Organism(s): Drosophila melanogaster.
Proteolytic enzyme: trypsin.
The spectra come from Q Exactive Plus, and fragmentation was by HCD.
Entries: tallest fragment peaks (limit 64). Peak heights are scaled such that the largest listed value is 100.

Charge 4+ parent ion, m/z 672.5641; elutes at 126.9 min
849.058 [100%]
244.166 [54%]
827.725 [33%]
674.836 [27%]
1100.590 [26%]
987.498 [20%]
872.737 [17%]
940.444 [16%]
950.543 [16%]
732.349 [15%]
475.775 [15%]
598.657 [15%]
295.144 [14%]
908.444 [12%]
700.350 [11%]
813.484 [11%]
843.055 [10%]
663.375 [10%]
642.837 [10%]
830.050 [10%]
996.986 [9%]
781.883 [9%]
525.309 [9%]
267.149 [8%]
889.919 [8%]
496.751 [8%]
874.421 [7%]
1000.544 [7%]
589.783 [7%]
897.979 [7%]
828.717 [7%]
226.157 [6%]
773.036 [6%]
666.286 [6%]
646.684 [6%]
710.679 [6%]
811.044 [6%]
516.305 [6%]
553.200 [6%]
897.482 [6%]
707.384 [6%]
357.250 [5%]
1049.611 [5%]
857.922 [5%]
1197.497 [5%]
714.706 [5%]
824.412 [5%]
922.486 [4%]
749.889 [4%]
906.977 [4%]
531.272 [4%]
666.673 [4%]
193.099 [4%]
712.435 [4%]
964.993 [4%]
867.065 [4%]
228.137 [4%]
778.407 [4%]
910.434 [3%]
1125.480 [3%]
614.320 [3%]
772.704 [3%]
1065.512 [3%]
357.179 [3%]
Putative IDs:
#1 AAGGDADHLTSEVDGLADRM(+15.99)SELQGR - 99%
Modifications: oxidation on M20
Formula: C107H175N35O44S
Error: +0.7 ppm
Matched intensity: 44%
Cleavages seen: 14 of 25
Source protein: Short stop, isoform H (shot, A1Z9J3)
Taxon: Drosophila melanogaster
Neutral mass: 2686.227 Da
Order taken from the database: A6-D7, S11-E12, G15-L16, A17-D18, R19-R26
Fragment annotation: 496.751 is y8(2+) | 589.783 is y10(2+) | 674.836 is y12(2+) | 732.349 is y13(2+) | 781.883 is y14(2+) | 889.919 is y16(2+) | 940.444 is y17(2+) | 996.986 is y18(2+) | 1065.512 is y19(2+) | 710.679 is y19(3+) | 772.704 is y21(3+) | 811.044 is y22(3+) | 830.050 is y23(3+) | 849.058 is y24(3+) | 872.737 is y25(3+) | 1125.480 is b12 | 642.837 is y12-CH4SO(2+) | 700.350 is y13-CH4SO(2+) | 749.889 is y14-CH4SO(2+) | 857.922 is y16-CH4SO(2+) | 908.444 is y17-CH4SO(2+) | 964.993 is y18-CH4SO(2+) | 357.179 is internal-DGLA | 773.036 is y21(3+)+i
Likely interfering peptide: FFVHTNQLLPK, 2+, precursor 672.38. Ions: 244.166 is y2 | 295.144 is b2 | 357.250 is y3 | 531.272 is b4 | 712.435 is y6 | 813.484 is y7 | 874.421 is b7 | 950.543 is y8 | 987.498 is b8 | 1049.611 is y9 | 1100.590 is b9